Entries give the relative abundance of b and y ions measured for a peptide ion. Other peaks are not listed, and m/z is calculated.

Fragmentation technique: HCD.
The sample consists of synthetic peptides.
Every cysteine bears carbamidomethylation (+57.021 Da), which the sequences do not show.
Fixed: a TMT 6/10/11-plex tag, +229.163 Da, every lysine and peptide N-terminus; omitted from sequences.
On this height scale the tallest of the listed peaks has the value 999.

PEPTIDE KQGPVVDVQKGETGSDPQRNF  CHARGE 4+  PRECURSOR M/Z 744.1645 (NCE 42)
-----
280.129	10 = y2
294.218	60 = b1 2+
358.247	70 = b2 2+
386.758	170 = b3 2+
435.284	70 = b4 2+
436.230	20 = y3
484.818	220 = b5 2+
534.352	80 = b6 2+
564.289	10 = y4
587.428	70 = b1
589.708	40 = b10 3+
591.866	470 = b7 2+
608.715	20 = b11 3+
641.400	50 = b8 2+
651.729	50 = b12 3+
661.342	999 = y5
685.412	20 = b13 3+
704.419	10 = b14 3+
705.429	50 = b9 2+
715.487	30 = b2
771.772	140 = b16 3+
782.899	10 = y12 2+
896.463	20 = y14 2+
920.422	20 = y8
953.976	10 = y15 2+
968.629	20 = b5
1021.470	20 = y9
1027.614	20 = b13 2+
1067.698	20 = b6
1182.725	60 = b7
1207.534	30 = y11
1281.793	10 = b8
-----

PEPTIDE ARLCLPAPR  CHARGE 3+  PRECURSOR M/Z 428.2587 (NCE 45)
-----
175.119	999 = y1
220.634	64 = y4 2+
229.158	531 = b2 2+
272.172	617 = y2
285.700	106 = b3 2+
301.207	340 = b1
343.209	340 = y3
365.715	659 = b4 2+
457.308	106 = b2
470.784	191 = b6 2+
506.302	42 = b7 2+
570.393	213 = b3
730.423	106 = b4
826.460	298 = y7
843.507	42 = b5
-----

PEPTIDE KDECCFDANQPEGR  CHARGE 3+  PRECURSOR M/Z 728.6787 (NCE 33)
-----
175.119	83 = y1
232.140	416 = y2
294.218	42 = b1 2+
351.731	624 = b2 2+
416.252	166 = b3 2+
458.236	291 = y4
496.268	125 = b4 2+
576.283	208 = b5 2+
586.294	42 = y5
649.817	125 = b6 2+
700.337	83 = y6
707.331	999 = b7 2+
742.849	166 = b8 2+
771.374	416 = y7
799.871	208 = b9 2+
863.900	208 = b10 2+
886.401	83 = y8
976.948	42 = b12 2+
1005.458	42 = b13 2+
1033.470	42 = y9
-----